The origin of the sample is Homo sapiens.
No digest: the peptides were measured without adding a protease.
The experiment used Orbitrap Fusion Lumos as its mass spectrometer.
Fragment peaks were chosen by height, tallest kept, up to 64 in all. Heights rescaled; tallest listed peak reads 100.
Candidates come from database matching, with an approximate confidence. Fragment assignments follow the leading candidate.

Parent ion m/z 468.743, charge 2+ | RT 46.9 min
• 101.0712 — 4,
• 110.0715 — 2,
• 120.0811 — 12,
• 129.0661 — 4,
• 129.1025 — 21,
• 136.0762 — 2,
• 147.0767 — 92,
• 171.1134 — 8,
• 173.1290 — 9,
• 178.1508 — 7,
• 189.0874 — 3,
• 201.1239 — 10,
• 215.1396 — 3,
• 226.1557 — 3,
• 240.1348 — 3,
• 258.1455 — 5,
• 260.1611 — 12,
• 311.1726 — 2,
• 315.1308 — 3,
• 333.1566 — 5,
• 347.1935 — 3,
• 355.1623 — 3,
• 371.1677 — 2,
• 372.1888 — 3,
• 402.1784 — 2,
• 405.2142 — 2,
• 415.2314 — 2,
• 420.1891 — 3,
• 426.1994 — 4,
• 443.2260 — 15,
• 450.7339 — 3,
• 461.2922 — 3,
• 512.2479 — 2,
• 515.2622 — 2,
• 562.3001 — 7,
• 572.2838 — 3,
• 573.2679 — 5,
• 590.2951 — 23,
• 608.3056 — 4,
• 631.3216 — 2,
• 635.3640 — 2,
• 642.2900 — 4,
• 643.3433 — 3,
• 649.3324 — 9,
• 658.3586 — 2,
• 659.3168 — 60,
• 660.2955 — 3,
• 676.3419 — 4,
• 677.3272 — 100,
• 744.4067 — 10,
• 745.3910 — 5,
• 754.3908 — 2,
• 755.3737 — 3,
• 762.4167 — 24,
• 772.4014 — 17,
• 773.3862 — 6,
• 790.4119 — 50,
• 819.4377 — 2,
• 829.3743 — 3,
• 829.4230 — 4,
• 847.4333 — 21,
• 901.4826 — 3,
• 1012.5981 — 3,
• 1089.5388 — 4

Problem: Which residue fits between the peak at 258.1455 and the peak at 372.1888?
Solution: The step is 114.0433; asparagine (N) has residue mass 114.0429 and matches it.

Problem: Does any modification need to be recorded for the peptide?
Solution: No, none to report.

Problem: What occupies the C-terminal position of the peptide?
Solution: It is alanine (A).

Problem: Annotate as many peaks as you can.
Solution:
y2 +GA: 147.08
y3 +L: 260.16
y4 +S: 347.19
b2 +KE: 258.15
b3 +N: 372.19
b4 +A: 443.23
b5 +F: 590.30
b6 +S: 677.33
b7 +L: 790.41
b8 +G: 847.43
y2-H2O: 129.07
b2-H2O: 240.13
b3-NH3: 355.16
b4-NH3: 426.20
b5-H2O: 572.28
b5-NH3: 573.27
b6-H2O: 659.32
b6-NH3: 660.30
b7-H2O: 772.40
b7-NH3: 773.39
b8-H2O: 829.42
a4: 415.23
a5: 562.30
a6: 649.33
a7: 762.42
a8: 819.44
internal LG: 171.11
internal SL-CO: 173.13
internal SL: 201.12
internal ENA: 315.13
internal NAF: 333.16
internal FSLG: 405.21
internal NAFS: 420.19
imm F: 120.08

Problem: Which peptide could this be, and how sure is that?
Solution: KENAFSLGA
Confidence: very high
Not ruled out: none

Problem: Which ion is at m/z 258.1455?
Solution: What appears at m/z 258.1455 is b2, namely the first 2 residues (KE), charge 1+.

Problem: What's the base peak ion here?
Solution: m/z 677.3272 is b6: the first 6 residues (KENAFS), charge 1+.

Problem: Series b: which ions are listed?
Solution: b2, b3, b4, b5, b6, b7 and b8.

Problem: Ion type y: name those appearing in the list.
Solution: y2, y3 and y4.